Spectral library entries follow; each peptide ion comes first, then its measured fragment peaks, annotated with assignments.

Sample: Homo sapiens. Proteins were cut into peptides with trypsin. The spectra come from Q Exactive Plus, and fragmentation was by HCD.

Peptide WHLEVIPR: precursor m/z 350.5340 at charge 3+
110.0717	26	immonium H
120.0807	48	?
132.6891	6	?
136.0753	7	?
143.1178	22	?
147.8448	5	?
157.1337	21	?
175.1192	56	y(1)
191.1180	8	?
201.1228	10	?
251.1515	9	HL internal
254.1627	7	y(2)-H2O
272.1713	100	y(2)
277.3455	5	?
282.2557	5	?
284.4872	5	?
307.1212	5	?
324.1447	31	b(2)
381.2964	6	?
437.2270	12	b(3)
484.3195	5	y(4)
566.2733	22	b(4)
617.5791	6	?
665.3364	7	b(5)
765.5157	6	?
P(correct): 0.99

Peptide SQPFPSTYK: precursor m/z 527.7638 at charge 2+
104.0532	4	?
105.0663	88	?
110.0716	13	?
120.0809	15	immonium F
129.1023	15	y(1)-H2O
130.0863	9	y(1)-NH3
136.0756	29	immonium Y
147.1127	13	y(1)
157.0972	4	?
164.0341	10	?
166.0611	10	?
175.1190	12	?
181.0606	42	?
188.1032	5	a(2)
198.0878	5	b(2)-H2O
199.0713	12	b(2)-NH3
216.0978	51	b(2)
217.1335	34	PF-CO internal
223.1555	6	?
234.1232	4	?
235.0916	8	?
237.1336	5	?
245.1284	22	PF internal
249.0972	4	?
251.1497	12	?
267.1093	4	?
268.1295	8	PST-H2O internal
272.1721	6	?
286.1390	5	PST internal
310.1759	7	y(2)
345.2245	5	?
376.1844	5	?
380.1945	4	?
411.2238	8	y(3)
420.2179	14	y(7)++
421.2082	5	?
431.1918	4	?
449.2013	5	PSTY internal
452.2232	6	?
467.2130	4	?
470.7469	7	?
489.2660	4	?
498.2553	5	y(4)
512.2510	4	?
565.3110	6	?
577.2949	9	y(5)-H2O
590.3181	7	?
595.3080	100	y(5)
672.3228	5	?
675.3109	4	?
690.3397	7	?
693.3194	4	PFPSTY internal
729.3527	12	?
742.3765	17	y(6)
749.3849	4	?
753.3738	6	?
800.4256	4	?
803.4250	12	?
817.4173	4	?
821.4226	5	y(7)-H2O
828.4243	4	?
839.4283	76	y(7)
869.4940	6	?
980.5557	4	?
P(correct): 0.99

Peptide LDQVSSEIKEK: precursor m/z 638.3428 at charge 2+
101.0713	51	immonium Q
102.0553	9	immonium E
110.0715	34	?
112.0871	7	?
120.0810	10	?
129.1021	35	y(1)-H2O
130.0861	9	y(1)-NH3
133.0606	6	?
136.0757	24	?
147.1125	16	y(1)
157.1082	8	?
158.0921	8	?
175.1188	28	?
183.1124	18	?
200.1391	16	QV-CO internal
201.1231	18	a(2)
223.1073	60	?
228.1337	9	QV internal
229.1181	32	b(2)
244.0923	25	DQ internal
246.1444	9	?
251.0976	13	?
251.1249	15	?
258.1454	8	y(2)-H2O
276.1547	15	y(2)
304.1124	13	SSE internal
341.2175	8	?
343.1597	11	DQV internal
357.1764	67	b(3)
404.2524	29	y(3)
417.1979	9	SSEI internal
428.2513	8	?
494.2685	15	?
515.2818	23	y(9)-H2O++
515.7751	33	y(9)-NH3++
517.3355	16	y(4)
524.2889	12	y(9)++
536.8022	7	?
537.3033	7	?
581.7999	13	y(10)++
600.8485	10	?
601.3531	11	?
615.7975	8	?
629.2959	56	?
646.3756	7	y(5)
674.3369	11	?
684.9108	6	?
685.4221	5	?
733.4088	23	y(6)
802.4292	7	y(7)-H2O
820.4387	100	y(7)
852.3843	15	?
867.3215	8	?
893.4868	25	?
915.4257	6	?
919.5074	43	y(8)
939.4178	12	?
996.3671	9	?
1026.4501	29	?
1030.5444	12	y(9)-NH3
1032.4519	8	?
1047.5640	8	y(9)
1118.5066	11	?
1162.6017	15	y(10)
P(correct): 0.99

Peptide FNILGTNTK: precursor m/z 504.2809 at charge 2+
101.0715	6	?
104.0531	4	?
105.0661	7	?
110.0714	7	?
120.0810	100	immonium F
129.1023	20	y(1)-H2O
130.0862	8	y(1)-NH3
131.1178	2	?
136.0756	12	?
147.1127	16	y(1)
157.1335	64	?
159.0914	2	?
173.1286	4	?
175.1187	8	?
185.1285	36	?
191.1177	8	?
196.1442	2	?
197.1280	4	?
199.1800	7	IL-CO internal
200.1395	6	?
201.1233	2	?
211.1441	4	?
214.1552	4	?
216.0983	2	TN internal
217.0974	14	?
217.1367	4	?
219.1483	5	?
223.1066	7	?
227.1754	2	IL internal
234.1224	4	a(2)
234.1446	9	?
242.1499	4	?
244.1662	2	?
245.0916	11	b(2)-NH3
258.1081	4	?
262.1179	49	b(2)
262.1396	4	?
263.1402	19	?
276.1335	6	?
298.2124	4	?
303.2134	4	?
330.1817	12	?
345.1396	2	?
345.1757	10	y(3)-NH3
347.1716	4	?
362.2034	4	y(3)
363.1868	6	?
369.2236	4	?
375.2021	6	b(3)
391.2323	7	?
405.1767	2	?
463.2489	4	y(4)
474.2196	7	?
491.2457	5	?
502.2629	6	y(5)-H2O
520.2725	33	y(5)
633.3568	30	y(6)
638.3129	22	?
709.3505	28	?
746.4417	15	y(7)
757.4471	3	?
759.4509	2	?
765.3682	2	?
822.4357	23	?
P(correct): 0.99